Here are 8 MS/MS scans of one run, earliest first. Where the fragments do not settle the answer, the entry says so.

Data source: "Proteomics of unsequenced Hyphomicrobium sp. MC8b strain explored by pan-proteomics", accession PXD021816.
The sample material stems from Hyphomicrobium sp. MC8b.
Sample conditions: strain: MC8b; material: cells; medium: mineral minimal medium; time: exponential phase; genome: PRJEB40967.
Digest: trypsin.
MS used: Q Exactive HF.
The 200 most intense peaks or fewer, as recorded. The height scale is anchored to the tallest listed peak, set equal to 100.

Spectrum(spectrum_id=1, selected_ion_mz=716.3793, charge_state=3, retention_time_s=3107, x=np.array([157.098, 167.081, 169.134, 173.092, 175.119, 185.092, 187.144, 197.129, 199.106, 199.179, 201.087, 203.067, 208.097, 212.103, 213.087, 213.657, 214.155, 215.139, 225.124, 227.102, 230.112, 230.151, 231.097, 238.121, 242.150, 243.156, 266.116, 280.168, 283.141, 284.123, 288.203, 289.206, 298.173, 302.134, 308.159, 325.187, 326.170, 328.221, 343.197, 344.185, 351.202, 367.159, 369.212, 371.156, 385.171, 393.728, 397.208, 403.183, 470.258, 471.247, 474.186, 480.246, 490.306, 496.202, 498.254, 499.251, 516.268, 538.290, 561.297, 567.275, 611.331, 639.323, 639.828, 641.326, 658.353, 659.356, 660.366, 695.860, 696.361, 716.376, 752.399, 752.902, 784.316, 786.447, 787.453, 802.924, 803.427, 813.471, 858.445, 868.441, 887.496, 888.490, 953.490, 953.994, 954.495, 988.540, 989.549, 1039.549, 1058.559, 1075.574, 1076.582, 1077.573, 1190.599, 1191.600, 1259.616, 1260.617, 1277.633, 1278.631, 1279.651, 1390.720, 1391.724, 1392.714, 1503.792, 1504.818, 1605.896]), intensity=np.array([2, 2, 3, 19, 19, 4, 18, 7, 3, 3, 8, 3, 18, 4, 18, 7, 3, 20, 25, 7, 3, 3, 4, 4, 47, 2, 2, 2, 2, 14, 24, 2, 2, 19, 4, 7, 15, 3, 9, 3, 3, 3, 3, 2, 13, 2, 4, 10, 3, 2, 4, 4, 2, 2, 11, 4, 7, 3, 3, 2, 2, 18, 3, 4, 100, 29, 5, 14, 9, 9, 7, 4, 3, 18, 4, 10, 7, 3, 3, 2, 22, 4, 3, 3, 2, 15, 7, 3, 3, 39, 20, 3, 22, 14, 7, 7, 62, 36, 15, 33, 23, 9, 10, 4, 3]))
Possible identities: no confident match
Neutral mass: 2146.116 Da

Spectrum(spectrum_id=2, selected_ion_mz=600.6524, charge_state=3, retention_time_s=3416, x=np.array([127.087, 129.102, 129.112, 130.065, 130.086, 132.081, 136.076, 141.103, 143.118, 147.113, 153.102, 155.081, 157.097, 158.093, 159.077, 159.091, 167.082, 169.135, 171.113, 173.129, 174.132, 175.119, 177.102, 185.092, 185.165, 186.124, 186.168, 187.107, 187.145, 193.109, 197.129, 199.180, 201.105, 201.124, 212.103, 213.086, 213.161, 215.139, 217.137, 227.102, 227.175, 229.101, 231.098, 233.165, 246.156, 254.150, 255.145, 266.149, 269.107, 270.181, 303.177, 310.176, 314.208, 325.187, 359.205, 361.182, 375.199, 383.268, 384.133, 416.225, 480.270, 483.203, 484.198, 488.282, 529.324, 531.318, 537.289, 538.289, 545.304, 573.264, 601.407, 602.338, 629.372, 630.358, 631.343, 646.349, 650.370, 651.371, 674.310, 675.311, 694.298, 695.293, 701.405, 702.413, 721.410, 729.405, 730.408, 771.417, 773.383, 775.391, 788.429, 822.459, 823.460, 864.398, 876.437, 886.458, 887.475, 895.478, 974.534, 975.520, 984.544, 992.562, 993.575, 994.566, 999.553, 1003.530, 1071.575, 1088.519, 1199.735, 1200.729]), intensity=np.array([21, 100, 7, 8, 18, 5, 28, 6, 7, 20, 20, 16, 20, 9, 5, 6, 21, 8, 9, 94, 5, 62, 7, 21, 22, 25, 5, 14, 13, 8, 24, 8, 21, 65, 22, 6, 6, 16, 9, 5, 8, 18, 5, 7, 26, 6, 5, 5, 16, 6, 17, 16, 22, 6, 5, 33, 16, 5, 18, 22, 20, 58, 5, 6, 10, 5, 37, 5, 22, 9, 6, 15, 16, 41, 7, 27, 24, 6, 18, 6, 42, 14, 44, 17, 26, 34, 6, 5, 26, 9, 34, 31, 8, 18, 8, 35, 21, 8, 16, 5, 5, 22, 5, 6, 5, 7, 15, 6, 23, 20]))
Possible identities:
1) HMDVPNIGLTALGPHAR at M+1, near certain
Calculated monoisotopic mass: 1797.9308 Da
Neutral mass: 1798.935 Da (M+1 peak)
Peak assignments:
175.12	y1
483.20	b4
694.30	b6
537.29	y5
822.46	y8
721.41	y7
246.16	y2
650.37	y6
992.56	y10
480.27	y4
384.13	b3
864.40	b8
269.11	b2
158.09	y1-17
823.46	y8 iso1
129.11	immonium R
325.19	PNI internal
651.37	y6 iso1
538.29	y5 iso1

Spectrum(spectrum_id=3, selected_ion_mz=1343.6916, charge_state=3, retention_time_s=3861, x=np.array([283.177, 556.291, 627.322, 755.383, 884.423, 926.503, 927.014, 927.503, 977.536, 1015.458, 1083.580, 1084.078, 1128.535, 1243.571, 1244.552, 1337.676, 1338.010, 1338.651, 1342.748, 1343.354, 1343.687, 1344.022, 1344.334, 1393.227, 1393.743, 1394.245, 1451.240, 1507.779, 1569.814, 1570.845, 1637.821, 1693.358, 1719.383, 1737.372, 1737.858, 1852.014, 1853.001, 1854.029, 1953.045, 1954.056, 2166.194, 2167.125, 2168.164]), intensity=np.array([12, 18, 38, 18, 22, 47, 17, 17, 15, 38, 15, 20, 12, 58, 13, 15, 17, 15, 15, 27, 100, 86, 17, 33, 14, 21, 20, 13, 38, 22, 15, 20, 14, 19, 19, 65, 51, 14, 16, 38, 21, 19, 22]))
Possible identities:
1) IGTFHAQEMIDYGSN[+0.9840]VVGGVTPGKGGTSHLGRPVFNTVK, likely
2) IGTFHAQEMIDYGSNVVGGVTPGKGGTSHLGRPVFNTVK at M+1, long shot
The 1 Da shift has two readings: isotope or deamidation.
Neutral mass: 4028.053 Da
Peak assignments (top candidate):
1852.01	y18
1243.57	b11
926.50	y18(2+)
1015.46	b9
627.32	b6
1569.81	y15
884.42	b8
2166.19	y22
1084.08	y22(2+) iso1
1451.24	y29(2+)
1693.36	y33-17(2+)
1737.37	y34(2+)
755.38	b7
556.29	b5
1338.01	parent-18(3+) iso1
1953.05	y19
1637.82	y32(2+)
1083.58	y22(2+)
1337.68	parent-18(3+)
1507.78	y30(2+)
283.18	PGK internal
1128.54	b10

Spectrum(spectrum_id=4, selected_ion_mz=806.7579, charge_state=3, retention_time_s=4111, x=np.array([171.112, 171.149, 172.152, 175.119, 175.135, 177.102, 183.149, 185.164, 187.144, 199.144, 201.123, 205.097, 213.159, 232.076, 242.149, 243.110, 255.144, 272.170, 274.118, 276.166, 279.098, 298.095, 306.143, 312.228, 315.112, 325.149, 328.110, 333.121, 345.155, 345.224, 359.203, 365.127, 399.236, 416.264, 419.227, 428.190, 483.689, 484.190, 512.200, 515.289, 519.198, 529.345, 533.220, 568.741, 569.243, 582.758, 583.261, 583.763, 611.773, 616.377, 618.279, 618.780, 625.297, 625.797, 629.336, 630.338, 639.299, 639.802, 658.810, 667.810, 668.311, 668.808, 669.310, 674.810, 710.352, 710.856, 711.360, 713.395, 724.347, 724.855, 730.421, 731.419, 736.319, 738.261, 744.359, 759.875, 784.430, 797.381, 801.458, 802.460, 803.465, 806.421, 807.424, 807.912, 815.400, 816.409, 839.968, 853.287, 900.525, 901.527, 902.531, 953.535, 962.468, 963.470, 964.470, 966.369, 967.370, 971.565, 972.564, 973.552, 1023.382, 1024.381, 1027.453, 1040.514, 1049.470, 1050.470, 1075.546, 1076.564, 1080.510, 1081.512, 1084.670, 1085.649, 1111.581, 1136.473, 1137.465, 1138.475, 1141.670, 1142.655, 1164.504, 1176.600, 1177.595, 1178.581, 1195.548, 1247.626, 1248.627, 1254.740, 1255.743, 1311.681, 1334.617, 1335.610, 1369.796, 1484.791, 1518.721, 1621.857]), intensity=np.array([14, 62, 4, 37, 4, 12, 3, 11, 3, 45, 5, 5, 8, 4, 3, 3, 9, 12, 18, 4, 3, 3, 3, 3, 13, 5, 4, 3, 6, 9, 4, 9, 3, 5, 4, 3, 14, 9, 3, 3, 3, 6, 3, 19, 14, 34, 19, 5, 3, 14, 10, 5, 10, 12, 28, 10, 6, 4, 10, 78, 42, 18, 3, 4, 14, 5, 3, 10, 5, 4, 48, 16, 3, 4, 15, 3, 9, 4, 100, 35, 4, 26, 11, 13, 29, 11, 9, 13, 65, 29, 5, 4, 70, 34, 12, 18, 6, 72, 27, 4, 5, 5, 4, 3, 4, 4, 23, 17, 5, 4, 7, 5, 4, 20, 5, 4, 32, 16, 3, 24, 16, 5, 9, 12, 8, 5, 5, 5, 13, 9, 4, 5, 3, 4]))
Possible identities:
1) VVISTHC[+57.0215]HDDLGLAVANSLAGVR[+14.0157], toss-up
Neutral mass: 2417.252 Da
Peak assignments:
801.46	y8
667.81	b12(2+)
971.57	y10
900.53	y9
171.15	a2
730.42	y7
199.14	b2
668.31	b12(2+) iso1
802.46	y8 iso1
582.76	b10(2+)
1141.67	y12
901.53	y9 iso1
972.56	y10 iso1
583.26	b10(2+) iso1
668.81	b12(2+) iso2
731.42	y7 iso1
616.38	y6
171.11	LG internal
1334.62	b12
185.16	VI-28 internal
713.40	y7-17
658.81	b12-18(2+)
1335.61	b12 iso1
784.43	y8-17
345.22	y3
213.16	VI internal
529.35	y5
639.30	b11(2+)
1255.74	y13 iso1
201.12	IS internal
902.53	y9 iso2
724.35	b13(2+)
416.26	y4
583.76	b10(2+) iso2
1484.79	y15
1254.74	y13
1369.80	y14
803.47	y8 iso2
172.15	a2 iso1
639.80	b11(2+) iso1
1621.86	y16
1049.47	b9
1050.47	b9 iso1
1518.72	b14
399.24	y4-17
759.88	b14(2+)
242.15	GLA internal
1164.50	b10
669.31	b12(2+) iso3
298.10	HC[+57.0215] internal
312.23	b3

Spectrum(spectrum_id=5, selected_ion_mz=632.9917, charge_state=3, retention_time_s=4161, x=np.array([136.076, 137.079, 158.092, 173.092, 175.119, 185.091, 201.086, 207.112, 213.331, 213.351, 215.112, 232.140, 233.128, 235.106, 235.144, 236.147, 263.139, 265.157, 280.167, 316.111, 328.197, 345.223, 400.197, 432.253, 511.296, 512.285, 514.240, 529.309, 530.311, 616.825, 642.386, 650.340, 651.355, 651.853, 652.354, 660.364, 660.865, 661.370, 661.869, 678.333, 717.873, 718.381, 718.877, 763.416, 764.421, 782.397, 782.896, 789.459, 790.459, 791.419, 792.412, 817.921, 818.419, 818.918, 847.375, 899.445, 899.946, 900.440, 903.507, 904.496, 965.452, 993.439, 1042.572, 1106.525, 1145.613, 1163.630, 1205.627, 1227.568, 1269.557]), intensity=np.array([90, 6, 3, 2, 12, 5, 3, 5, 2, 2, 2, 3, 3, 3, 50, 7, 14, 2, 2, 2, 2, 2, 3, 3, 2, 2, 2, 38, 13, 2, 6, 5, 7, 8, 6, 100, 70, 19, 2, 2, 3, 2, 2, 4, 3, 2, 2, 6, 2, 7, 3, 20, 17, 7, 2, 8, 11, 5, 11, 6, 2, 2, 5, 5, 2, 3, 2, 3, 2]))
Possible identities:
1) VYAEDP[+15.9949]FRNFLPSIGR, likely
Neutral mass: 1895.953 Da
Peak assignments:
660.36	y11(2+)
136.08	immonium Y
660.87	y11(2+) iso1
235.14	a2
529.31	y5
817.92	y14(2+)
661.37	y11(2+) iso2
818.42	y14(2+) iso1
263.14	b2
530.31	y5 iso1
175.12	y1
903.51	y8
899.95	y15(2+) iso1
651.85	y11-17(2+)
899.45	y15(2+)
236.15	a2 iso1
818.92	y14(2+) iso2
791.42	P[+15.9949]FRNFL internal
651.36	y11-18(2+)
137.08	immonium Y iso1
789.46	y7
652.35	y11-17(2+) iso1
642.39	y6
207.11	YA-28 internal
1042.57	y9-17
185.09	PS internal
900.44	y15(2+) iso2
232.14	y2
432.25	y4
158.09	y1-17
235.11	YA internal
201.09	AE internal
717.87	y12(2+)
661.87	y11(2+) iso3
678.33	P[+15.9949]FRNF internal
718.38	y12(2+) iso1
215.11	y2-17
790.46	y7 iso1
782.40	y13(2+)
345.22	y3
265.16	y5(2+)
328.20	y3-17
512.29	y5-17
511.30	y5-18
316.11	AED internal
718.88	y12(2+) iso2
173.09	AE-28 internal
782.90	y13(2+) iso1

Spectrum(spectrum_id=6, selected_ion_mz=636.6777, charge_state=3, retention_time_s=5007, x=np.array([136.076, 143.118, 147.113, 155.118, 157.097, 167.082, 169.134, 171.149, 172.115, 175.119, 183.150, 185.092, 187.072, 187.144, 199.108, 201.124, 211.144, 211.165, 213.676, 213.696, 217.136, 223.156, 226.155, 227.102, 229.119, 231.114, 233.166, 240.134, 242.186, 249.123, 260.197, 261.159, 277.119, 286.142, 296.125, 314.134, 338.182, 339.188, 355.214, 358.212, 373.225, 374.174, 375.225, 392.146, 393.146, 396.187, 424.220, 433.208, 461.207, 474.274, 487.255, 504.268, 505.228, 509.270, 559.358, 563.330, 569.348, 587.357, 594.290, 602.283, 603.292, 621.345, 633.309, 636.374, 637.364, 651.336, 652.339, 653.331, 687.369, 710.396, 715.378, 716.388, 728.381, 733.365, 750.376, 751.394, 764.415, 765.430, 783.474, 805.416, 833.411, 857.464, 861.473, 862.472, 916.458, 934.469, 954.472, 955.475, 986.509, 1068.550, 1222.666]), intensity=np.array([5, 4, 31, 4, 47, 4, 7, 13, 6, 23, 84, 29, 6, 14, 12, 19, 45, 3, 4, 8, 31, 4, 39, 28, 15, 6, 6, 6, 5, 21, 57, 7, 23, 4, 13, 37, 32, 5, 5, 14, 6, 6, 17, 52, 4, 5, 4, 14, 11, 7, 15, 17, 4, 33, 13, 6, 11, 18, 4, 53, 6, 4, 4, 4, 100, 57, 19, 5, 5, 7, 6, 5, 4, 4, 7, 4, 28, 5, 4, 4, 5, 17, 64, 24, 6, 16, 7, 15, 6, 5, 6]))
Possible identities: no confident match
Neutral mass: 1907.011 Da

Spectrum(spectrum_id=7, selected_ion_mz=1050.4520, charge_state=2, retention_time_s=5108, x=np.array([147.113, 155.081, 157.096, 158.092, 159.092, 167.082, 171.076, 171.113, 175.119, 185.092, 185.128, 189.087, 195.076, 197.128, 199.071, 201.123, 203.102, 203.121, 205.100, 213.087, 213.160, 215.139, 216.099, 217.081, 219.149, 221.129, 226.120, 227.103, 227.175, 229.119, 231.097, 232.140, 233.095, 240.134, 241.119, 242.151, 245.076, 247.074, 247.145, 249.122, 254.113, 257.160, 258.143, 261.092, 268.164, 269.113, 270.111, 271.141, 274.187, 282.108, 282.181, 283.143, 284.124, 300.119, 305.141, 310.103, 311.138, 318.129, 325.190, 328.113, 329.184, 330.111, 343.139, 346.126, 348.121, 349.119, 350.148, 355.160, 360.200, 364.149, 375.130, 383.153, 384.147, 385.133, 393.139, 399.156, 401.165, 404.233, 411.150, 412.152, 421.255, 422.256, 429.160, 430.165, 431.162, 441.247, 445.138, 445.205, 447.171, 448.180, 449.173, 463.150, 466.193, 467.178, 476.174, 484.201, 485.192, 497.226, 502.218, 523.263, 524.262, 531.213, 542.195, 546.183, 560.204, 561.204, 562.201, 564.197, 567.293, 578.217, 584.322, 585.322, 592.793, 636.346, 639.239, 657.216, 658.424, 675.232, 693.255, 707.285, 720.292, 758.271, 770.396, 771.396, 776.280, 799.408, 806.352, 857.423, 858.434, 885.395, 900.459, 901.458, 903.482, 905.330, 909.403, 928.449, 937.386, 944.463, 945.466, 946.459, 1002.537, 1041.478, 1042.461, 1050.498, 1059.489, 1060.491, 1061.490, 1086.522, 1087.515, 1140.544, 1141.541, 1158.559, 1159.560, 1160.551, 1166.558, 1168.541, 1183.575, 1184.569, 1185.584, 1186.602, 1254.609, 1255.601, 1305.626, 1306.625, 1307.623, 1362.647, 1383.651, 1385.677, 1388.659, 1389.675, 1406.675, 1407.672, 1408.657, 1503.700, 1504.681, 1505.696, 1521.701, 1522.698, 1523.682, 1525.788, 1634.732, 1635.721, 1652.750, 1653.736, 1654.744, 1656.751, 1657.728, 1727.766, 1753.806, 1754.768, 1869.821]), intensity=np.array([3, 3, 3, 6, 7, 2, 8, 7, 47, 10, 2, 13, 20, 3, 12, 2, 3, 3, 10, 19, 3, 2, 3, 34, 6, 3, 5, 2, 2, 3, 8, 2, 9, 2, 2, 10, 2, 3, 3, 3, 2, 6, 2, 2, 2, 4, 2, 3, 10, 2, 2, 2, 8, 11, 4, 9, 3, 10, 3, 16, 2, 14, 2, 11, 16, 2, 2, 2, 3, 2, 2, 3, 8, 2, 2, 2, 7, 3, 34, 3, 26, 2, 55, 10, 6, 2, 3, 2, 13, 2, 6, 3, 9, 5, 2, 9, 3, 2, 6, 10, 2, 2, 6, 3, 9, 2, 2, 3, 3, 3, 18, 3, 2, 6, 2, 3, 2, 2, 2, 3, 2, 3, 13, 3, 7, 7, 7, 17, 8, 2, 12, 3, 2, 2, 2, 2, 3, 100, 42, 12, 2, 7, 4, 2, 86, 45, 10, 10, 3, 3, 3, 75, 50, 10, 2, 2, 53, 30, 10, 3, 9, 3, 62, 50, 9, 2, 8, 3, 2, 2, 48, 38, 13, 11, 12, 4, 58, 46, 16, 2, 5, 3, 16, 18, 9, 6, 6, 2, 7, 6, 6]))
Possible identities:
1) ETDTMDTFVDSSWYFVR at M+1, very likely
Calculated monoisotopic mass: 2097.8990 Da
Neutral mass: 2098.889 Da (M+1 peak)
Peak assignments:
944.46	y7
1059.49	y8
1158.56	y9
1305.63	y10
1521.70	y12
429.16	b4-18
1159.56	y9 iso1
1306.63	y10 iso1
1406.68	y11
175.12	y1
1522.70	y12 iso1
1060.49	y8 iso1
945.47	y7 iso1
1407.67	y11 iso1
217.08	TD internal
421.26	y3
213.09	b2-18
584.32	y4
857.42	y6
348.12	DTM internal
1652.75	y13
328.11	b3-18
330.11	DTM-18 internal
189.09	TD-28 internal
770.40	y5
447.17	b4
199.07	TD-18 internal
1504.68	y12-17
1503.70	y12-18
346.13	b3
1061.49	y8 iso2
318.13	a3
274.19	y2
430.17	b4-18 iso1
205.10	TM-28 internal
233.10	TM internal
1307.62	y10 iso2
560.20	b5-18
231.10	b2
858.43	y6 iso1
776.28	b7-18
1041.48	y8-18
1753.81	y14
159.09	immonium W
449.17	TDTM internal
257.16	y2-17
158.09	y1-17
219.15	FV-28 internal
1634.73	y13-18
1505.70	y12-17 iso1
1042.46	y8-17
585.32	y4 iso1
404.23	y3-17
771.40	y5 iso1
1141.54	y9-17
221.13	TF-28 internal
203.10	a2
1140.54	y9-18
1635.72	y13-18 iso1
567.29	y4-17
463.15	DTMD internal
578.22	b5
247.15	FV internal
249.12	TF internal
311.14	YF internal
247.07	MD internal
350.15	WY internal
1388.66	y11-18
364.15	DTF internal
561.20	b5-18 iso1
675.23	b6-18
422.26	y3 iso1
283.14	YF-28 internal

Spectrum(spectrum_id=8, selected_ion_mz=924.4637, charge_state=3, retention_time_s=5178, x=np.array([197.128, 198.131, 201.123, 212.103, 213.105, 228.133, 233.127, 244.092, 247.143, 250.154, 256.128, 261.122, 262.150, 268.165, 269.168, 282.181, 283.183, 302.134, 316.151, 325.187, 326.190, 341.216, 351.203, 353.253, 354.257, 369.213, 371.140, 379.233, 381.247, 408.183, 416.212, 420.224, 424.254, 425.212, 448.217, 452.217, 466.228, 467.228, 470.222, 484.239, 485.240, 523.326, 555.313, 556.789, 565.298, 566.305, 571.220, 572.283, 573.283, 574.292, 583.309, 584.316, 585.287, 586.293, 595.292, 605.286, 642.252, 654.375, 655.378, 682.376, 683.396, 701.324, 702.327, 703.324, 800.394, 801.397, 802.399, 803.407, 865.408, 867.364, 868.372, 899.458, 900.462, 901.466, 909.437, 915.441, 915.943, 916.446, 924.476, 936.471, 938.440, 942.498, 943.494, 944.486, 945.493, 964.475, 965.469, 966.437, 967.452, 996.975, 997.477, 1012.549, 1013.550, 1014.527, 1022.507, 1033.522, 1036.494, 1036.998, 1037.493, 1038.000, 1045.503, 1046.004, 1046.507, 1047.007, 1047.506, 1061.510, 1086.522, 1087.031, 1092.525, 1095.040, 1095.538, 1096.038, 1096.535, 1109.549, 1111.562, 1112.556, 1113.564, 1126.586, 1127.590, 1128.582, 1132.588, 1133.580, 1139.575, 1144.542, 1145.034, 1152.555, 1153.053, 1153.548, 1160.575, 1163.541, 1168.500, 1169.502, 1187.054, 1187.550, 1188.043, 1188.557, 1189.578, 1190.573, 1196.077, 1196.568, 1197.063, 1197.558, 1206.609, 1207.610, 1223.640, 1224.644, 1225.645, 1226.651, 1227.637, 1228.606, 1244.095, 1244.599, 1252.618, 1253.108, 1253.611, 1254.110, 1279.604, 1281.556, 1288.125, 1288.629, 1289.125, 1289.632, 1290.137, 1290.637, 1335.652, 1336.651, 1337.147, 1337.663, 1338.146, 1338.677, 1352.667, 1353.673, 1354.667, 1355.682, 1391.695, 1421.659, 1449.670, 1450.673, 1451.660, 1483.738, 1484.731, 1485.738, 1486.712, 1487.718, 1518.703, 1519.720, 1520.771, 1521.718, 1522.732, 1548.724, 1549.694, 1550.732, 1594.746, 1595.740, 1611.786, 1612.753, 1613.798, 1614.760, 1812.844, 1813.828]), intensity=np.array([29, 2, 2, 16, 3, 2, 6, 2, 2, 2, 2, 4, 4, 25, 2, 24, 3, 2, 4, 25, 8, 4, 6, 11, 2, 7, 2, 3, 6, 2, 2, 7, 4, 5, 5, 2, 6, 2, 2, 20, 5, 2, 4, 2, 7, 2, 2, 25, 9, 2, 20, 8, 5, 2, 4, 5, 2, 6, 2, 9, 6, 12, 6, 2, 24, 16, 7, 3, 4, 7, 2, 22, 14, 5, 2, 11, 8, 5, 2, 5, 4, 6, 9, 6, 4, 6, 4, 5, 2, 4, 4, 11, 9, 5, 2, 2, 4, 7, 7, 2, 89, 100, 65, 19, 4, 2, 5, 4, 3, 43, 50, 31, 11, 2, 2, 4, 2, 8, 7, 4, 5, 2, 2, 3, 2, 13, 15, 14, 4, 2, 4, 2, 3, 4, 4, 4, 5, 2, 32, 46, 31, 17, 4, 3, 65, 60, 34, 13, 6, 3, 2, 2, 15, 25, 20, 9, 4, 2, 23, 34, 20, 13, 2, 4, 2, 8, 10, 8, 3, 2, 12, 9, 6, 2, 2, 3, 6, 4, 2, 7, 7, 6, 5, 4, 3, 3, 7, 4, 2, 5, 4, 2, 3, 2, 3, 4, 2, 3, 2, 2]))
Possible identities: not identified
Neutral mass: 2770.369 Da